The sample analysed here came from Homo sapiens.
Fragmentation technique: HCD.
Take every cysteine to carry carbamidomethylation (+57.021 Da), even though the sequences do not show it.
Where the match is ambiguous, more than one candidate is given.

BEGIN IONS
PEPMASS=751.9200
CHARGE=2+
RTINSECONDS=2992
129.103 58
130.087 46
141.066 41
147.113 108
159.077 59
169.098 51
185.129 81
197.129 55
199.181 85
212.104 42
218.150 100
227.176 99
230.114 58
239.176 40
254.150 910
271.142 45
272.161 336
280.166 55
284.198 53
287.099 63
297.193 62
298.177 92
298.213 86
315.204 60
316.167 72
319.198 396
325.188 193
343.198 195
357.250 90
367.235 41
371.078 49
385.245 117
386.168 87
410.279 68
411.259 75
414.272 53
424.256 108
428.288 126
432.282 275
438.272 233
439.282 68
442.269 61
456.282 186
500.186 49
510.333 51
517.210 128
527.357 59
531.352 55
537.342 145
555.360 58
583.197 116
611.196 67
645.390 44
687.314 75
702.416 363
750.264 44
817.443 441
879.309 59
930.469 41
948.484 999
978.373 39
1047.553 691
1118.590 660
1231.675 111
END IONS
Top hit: GTLLAVMDGNVITAK
Probability: 99%
Next best: none
Share of listed intensity explained: 79%
Source protein: Ketimine reductase mu-crystallin (CRYM, Q14894)
Precursor neutral mass: 1501.825 Da
Order taken from the database: G1-T2
Assigned peaks: 948.484 is y9, 254.150 is b3-H2O, 1047.553 is y10, 1118.590 is y11, 817.443 is y8, 319.198 is y3, 702.416 is y7, 272.161 is b3, 432.282 is y4, 438.272 is b5-H2O, 343.198 is y7-NH3++, 456.282 is b5, 537.342 is b6-H2O, 428.288 is a5, 385.245 is b4, 1231.675 is y12, 147.113 is y1, 218.150 is y2, 227.176 is int LL, 357.250 is a4, 386.168 is int DGNV, 298.213 is int LLA, 199.181 is int LL-CO, 185.129 is int LA, 287.099 is int DGN, 159.077 is b2, 129.103 is y1-H2O, 531.352 is y5, 284.198 is int LAV, 414.272 is y4-H2O, 130.087 is y1-NH3, 271.142 is int GNV, 645.390 is y6, 367.235 is b4-H2O, 141.066 is b2-H2O, 930.469 is y9-H2O